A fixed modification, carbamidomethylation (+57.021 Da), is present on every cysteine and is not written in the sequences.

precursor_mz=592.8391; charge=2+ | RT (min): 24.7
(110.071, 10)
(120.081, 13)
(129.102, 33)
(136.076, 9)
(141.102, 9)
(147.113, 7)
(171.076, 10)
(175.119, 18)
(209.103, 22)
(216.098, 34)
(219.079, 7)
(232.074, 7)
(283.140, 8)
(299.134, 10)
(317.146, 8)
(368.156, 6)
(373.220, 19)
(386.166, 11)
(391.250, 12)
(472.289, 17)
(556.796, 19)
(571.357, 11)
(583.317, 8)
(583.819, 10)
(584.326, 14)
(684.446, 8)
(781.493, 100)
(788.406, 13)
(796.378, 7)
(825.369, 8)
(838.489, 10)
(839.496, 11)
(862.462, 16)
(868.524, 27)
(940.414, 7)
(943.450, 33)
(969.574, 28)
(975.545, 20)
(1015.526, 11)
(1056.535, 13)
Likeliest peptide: TNTSPLVVPTR, 0.99
Precursor error: +6.4 ppm; Backbone bonds with an ion: 8 of 10; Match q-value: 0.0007; Peptide ends: one end was not made by the enzyme; Order not fixed by the main ion series: T1-N2, P9-T10
Labelled peaks:
175.119: y1 +R
373.220: y3 +PT
472.289: y4 +V
571.357: y5 +V
684.446: y6 +L
781.493: y7 +P
391.250: y7++
868.524: y8 +S
969.574: y9 +T
216.098: b2 +TN
317.146: b3 +T
299.134: b3-H2O
386.166: b4-H2O
584.326: prec-NH3++

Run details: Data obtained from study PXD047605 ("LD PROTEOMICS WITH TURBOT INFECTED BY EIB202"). Taxon: Scophthalmus maximus. Conditions of this sample: material: liver lipid droplets; time: 48 hours post-injection; treatment: PBS injection (control). The proteins underwent trypsin digestion. Note that the data were acquired on Q Exactive HF with HCD fragmentation.